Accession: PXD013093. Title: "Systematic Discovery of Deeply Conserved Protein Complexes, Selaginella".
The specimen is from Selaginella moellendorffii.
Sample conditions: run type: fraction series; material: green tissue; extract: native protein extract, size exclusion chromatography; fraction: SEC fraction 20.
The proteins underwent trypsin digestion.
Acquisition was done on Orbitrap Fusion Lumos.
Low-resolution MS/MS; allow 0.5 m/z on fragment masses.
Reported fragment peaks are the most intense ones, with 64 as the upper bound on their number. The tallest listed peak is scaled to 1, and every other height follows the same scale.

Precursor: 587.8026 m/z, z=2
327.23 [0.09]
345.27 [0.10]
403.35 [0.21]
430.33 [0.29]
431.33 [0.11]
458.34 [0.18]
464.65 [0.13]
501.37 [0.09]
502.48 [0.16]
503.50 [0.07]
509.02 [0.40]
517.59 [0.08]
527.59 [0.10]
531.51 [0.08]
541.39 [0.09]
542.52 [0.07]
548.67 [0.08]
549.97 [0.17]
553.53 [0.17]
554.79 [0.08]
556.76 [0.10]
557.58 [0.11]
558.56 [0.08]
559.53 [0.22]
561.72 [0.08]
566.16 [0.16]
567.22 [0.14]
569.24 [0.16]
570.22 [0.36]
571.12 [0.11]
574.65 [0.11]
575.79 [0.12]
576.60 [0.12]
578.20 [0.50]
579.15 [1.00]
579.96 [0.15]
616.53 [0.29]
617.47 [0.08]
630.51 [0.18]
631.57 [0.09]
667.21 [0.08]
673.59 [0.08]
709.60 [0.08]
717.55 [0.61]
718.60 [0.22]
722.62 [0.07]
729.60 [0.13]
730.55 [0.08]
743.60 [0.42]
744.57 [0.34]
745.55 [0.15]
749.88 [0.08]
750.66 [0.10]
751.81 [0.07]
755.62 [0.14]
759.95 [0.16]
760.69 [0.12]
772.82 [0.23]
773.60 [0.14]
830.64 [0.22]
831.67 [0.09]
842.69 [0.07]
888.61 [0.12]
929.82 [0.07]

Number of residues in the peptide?
A total of 11 residues.

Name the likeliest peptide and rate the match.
{"GTWITNVNGGR": "99%"}

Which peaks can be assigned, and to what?
327.23 b3-H2O, 345.27 b3, 403.35 y4, 430.33 a4, 458.34 b4, 502.48 y5, 503.50 y5 13C, 509.02 y9++, 531.51 a5, 541.39 b5-H2O, 559.53 b5 or y10++, 579.15 precursor-H2O++, 616.53 y6, 617.47 y6 13C, 673.59 b6, 717.55 y7, 718.60 y7 13C, 830.64 y8, 831.67 y8 13C

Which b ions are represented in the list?
b3, b4 and b6.

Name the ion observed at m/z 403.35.
You are looking at y4 at m/z 403.35, which corresponds to the last 4 residues (NGGR), charge 1+.